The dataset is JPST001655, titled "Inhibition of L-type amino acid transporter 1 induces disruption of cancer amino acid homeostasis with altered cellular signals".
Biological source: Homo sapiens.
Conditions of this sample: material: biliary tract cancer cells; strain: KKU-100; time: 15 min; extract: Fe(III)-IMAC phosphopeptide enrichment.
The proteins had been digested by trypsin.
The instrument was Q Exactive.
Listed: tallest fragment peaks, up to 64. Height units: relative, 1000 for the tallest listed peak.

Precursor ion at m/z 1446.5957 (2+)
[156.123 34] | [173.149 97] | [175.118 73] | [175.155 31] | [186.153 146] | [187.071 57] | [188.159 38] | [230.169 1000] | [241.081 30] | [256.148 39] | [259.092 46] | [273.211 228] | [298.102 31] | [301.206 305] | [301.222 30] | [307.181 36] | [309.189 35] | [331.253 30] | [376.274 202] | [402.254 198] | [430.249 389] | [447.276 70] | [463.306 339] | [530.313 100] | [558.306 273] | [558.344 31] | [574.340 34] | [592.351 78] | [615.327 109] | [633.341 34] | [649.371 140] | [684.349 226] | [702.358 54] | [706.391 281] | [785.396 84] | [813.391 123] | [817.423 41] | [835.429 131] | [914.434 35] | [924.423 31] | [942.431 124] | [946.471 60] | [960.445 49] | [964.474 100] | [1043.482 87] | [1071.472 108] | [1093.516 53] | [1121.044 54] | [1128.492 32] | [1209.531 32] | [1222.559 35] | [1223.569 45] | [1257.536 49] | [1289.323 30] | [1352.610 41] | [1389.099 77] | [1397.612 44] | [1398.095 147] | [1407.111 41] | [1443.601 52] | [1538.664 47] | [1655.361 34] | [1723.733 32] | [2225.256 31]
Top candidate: (tmt)-AEQGS(ph)EEEGEGEEEEEEGGESK(tmt)
Reliability: high, 99%
Calculated monoisotopic mass: 2891.1759 Da
Share of listed intensity explained: 76%
Cleavages seen: 14 of 21
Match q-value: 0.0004
Protein: ATP-binding cassette sub-family F member 1 (ABCF1, Q8NE71)
Position in protein: 224-245
Protein's organism: Homo sapiens
Measured neutral mass: 2891.177 Da
Stretches of unproven order: S5-E8, G9-E13
Peaks accounted for: 230.169: cleaved tag, 430.249: b2, 463.306: y2, 301.206: b1, 706.391: y5, 558.306: b3, 273.211: a1, 684.349: b5-H3PO4, 376.274: y1, 402.254: a2, 649.371: y4, 835.429: y6, 942.431: b7-H3PO4, 813.391: b6-H3PO4, 615.327: b4, 1071.472: b8-H3PO4, 530.313: a3, 964.474: y7, 592.351: y3, 946.471: y7-H2O, 187.071: int(EG), 1093.516: y8, 1443.601: b12-H3PO4, 1257.536: b10-H3PO4, 259.092: int(EE), 1223.569: y9+i, 1397.612: precursor-H3PO4(2+), 817.423: y6-H2O, 1222.559: y9, 574.340: y3-H2O, 1723.733: y14, 1128.492: b9-H3PO4, 241.081: int(EE-H2O)